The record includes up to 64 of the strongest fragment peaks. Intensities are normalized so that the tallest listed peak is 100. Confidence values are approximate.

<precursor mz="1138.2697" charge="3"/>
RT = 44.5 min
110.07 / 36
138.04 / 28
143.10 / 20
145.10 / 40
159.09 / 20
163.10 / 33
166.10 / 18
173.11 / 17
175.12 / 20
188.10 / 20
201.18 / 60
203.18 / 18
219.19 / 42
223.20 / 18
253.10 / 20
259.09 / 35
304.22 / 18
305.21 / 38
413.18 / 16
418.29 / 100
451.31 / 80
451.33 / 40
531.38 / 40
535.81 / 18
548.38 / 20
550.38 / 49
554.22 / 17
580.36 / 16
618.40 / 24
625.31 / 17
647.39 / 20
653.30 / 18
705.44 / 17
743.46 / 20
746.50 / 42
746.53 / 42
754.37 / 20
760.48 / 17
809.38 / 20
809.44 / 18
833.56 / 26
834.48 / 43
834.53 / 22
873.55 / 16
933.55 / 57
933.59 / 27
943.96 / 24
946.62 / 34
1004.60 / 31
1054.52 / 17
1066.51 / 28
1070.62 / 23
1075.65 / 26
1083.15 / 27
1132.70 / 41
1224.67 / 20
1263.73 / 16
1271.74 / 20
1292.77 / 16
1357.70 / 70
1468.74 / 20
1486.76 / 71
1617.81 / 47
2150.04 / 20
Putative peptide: [+304.2054]-ISLSEVHTADEMWTSGTMGELSPVVK[+304.2054] (98%)
Calculated monoisotopic mass: 3411.7516 Da
Precursor error: +10.5 ppm
Intensity explained: 50%
Backbone bonds with an ion: 16 of 25
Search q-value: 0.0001
Stretches of unproven order: S2-L3, T8-D10, W13-T17, L21-S22, P23-V24
Fragment matches: 110.07 = imm. H, 159.09 = imm. W, 305.21 = cleaved tag, 418.29 = b1, 451.31 = y1, 535.81 = b7(2+), 550.38 = y2, 618.40 = b3, 705.44 = b4, 746.50 = y4, 834.48 = b5, 933.55 = b6, 943.96 = b14-H2O(2+), 946.62 = y6, 1066.51 = b17-H2O(2+), 1070.62 = b7, 1075.65 = y7, 1132.70 = y8, 1224.67 = b9-H2O, 1263.73 = y9, 1357.70 = b10, 1468.74 = b11-H2O, 1486.76 = b11, 1617.81 = b12, 2150.04 = b17

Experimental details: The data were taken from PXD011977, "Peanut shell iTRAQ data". Taxonomy: Arachis hypogaea. Conditions of this sample: run type: fraction series; material: shell; extract: high-pH reversed-phase peptide fraction; itraq channels: mixed treatment conditions. Proteolysis was carried out with trypsin. Data acquired on TripleTOF 5600.